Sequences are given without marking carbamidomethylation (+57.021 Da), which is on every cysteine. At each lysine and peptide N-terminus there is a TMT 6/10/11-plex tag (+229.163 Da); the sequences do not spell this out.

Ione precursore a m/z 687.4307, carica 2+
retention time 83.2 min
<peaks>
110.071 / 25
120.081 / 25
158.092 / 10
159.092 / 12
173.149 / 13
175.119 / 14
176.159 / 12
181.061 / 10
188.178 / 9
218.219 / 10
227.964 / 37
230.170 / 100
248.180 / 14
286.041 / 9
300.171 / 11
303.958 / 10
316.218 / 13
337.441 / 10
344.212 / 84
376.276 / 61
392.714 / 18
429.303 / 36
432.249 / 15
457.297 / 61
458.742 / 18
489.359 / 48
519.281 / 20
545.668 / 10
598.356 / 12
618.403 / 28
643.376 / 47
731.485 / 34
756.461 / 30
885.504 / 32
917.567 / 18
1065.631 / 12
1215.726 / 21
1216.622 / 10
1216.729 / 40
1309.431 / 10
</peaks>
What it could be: {"NLWLELK": 0.99}
PTMs: only the fixed ones
Formula: C60[13C]8H110N12[15N]2O15
Precursor mass error: -1.1 ppm
Matched intensity: 61%
From protein: Exonuclease mut-7 homolog (Nbr, Q9VIF1)
Location: 523-529
Protein's organism: Drosophila melanogaster
Neutral mass: 1372.847 Da
Explained peaks:
<peaks>
110.071 / 25 <none>
120.081 / 25 <none>
158.092 / 10 <none>
159.092 / 12 <W immonium>
173.149 / 13 <none>
175.119 / 14 <none>
176.159 / 12 <none>
181.061 / 10 <none>
188.178 / 9 <none>
218.219 / 10 <none>
227.964 / 37 <none>
230.170 / 100 <whole tag>
248.180 / 14 <none>
286.041 / 9 <none>
300.171 / 11 <internal LW>
303.958 / 10 <none>
316.218 / 13 <a(1)>
337.441 / 10 <none>
344.212 / 84 <b(1)>
376.276 / 61 <y(1)>
392.714 / 18 <none>
429.303 / 36 <a(2)>
432.249 / 15 <none>
457.297 / 61 <b(2)>
458.742 / 18 <none>
489.359 / 48 <y(2)>
519.281 / 20 <none>
545.668 / 10 <none>
598.356 / 12 <none>
618.403 / 28 <y(3)>
643.376 / 47 <b(3)>
731.485 / 34 <y(4)>
756.461 / 30 <b(4)>
885.504 / 32 <b(5)>
917.567 / 18 <y(5)>
1065.631 / 12 <none>
1215.726 / 21 <none>
1216.622 / 10 <none>
1216.729 / 40 <none>
1309.431 / 10 <none>
</peaks>

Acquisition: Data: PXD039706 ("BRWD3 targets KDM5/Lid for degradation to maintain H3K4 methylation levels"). Sample origin: Drosophila melanogaster. Experimental condition: material: embryos; time: 18-24 h after egg laying; extract: anti-HA immunoprecipitation; mixed conditions: BRWD3-HA IP and Oregon-R control IP, 3 replicates each. Enzyme used for proteolysis: trypsin. The instrument in this experiment was Orbitrap Fusion; ions were fragmented by HCD.